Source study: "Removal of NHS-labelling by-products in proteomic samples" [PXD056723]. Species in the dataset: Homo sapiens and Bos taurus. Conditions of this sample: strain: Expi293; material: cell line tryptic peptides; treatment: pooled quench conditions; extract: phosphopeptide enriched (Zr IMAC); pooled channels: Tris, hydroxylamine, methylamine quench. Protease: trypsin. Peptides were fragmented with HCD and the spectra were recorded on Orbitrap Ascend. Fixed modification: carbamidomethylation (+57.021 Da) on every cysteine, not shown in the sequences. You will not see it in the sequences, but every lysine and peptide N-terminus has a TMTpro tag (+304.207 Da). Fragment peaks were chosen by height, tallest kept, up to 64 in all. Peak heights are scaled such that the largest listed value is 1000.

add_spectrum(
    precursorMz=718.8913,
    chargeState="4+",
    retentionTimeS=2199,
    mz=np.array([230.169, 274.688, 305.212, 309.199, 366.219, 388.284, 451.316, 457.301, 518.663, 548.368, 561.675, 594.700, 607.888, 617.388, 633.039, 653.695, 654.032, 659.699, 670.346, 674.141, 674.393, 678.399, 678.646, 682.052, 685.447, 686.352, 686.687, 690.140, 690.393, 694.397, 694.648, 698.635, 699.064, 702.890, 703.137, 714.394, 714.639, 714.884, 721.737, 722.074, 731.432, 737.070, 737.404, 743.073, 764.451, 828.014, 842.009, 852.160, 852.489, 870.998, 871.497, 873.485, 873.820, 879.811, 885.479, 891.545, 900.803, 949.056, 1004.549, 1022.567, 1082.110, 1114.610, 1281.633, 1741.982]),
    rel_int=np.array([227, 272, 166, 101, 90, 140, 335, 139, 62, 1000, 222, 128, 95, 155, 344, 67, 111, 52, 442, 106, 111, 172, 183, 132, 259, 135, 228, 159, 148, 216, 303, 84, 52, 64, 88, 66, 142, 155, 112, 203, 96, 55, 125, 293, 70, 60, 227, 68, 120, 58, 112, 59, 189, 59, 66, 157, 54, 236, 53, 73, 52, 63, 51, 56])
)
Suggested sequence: KKAEPSEVDM[Oxidation]NS[Phospho]PK
Probability: 99%
Modifications: oxidation on M10 and phosphorylation on S12 | Precursor error: -6.9 ppm | Bond coverage: 8 of 13 | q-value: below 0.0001 | Protein match: Nucleolar RNA helicase 2 (DDX21, Q9NR30) | Location: 60-73 | Species: Homo sapiens
Identified fragments:
mz,ion
548.368,y2
633.039,b9+++
451.316,y1
694.648,precursor-H3PO4++++ 13C
274.688,y2++
685.447,b4++
949.056,b9++
842.009,b7++
561.675,b7+++
694.397,precursor-H3PO4++++
305.212,tag ion
891.545,b8++
714.884,precursor-NH3++++ 13C
617.388,y3-H3PO4
714.639,precursor-NH3++++
457.301,b4+++
682.052,b10+++
594.700,b8+++
309.199,y3-H3PO4++
731.432,y4-H3PO4
366.219,y4-H3PO4++
703.137,precursor-CH4SO++++ 13C
1022.567,b10++
714.394,precursor-H2O++++
702.890,precursor-CH4SO++++
518.663,b6+++